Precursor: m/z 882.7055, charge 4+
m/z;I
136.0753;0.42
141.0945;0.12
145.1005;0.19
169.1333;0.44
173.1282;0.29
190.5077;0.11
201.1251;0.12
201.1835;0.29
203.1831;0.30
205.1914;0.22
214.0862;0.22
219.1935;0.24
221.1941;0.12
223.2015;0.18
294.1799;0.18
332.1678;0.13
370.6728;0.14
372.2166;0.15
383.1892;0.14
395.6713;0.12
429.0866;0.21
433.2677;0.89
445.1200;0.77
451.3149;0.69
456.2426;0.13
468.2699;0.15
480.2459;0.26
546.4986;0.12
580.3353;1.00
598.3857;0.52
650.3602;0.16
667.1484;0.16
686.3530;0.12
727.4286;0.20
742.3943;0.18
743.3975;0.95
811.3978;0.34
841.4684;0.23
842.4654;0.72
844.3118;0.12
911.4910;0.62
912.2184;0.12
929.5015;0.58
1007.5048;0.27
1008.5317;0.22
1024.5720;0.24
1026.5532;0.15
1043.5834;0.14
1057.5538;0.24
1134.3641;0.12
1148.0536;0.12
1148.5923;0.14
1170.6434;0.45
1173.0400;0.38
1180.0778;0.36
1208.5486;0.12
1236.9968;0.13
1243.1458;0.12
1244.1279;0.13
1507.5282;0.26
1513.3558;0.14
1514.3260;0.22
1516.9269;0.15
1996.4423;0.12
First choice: [+304.2054]-QFYVSIQPPVGELM[+15.9949]APVFM[+15.9949]SENEFK[+304.2054]
Match confidence: 90%
Mods: an iTRAQ 8-plex tag on the N-terminus, oxidation on M14, oxidation on M19 and an iTRAQ 8-plex tag on K25; Formula: C148[13C]14H247N35[15N]2O46S2; Calculated mass: 3526.7978 Da; Precursor mass error: -1.4 ppm; Order taken from the database: I6-Q7, P8-M19, S20-E21
Annotation: 580.34 (b2), 743.40 (b3), 433.27 (b1), 842.47 (b4), 451.31 (y1), 911.49 (b5-H2O), 929.50 (b5), 598.39 (y2), 1170.64 (b7), 136.08 (immonium Y), 173.13 (internal SI-CO), 480.25 (internal PPVGE), 1057.55 (y6), 1024.57 (b6-H2O), 841.47 (y4), 727.43 (y3), 294.18 (internal PPV), 383.19 (internal PVGE), 332.17 (internal LM[+15.9949]A), 201.13 (internal SI)

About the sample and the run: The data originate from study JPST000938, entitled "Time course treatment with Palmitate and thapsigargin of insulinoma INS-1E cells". Sample from Rattus rattus. Conditions of this sample: material: INS-1E insulinoma cells; strain: INS-1E. The digesting enzyme was trypsin. For these measurements the instrument was LTQ Orbitrap Velos and fragmentation was done by HCD.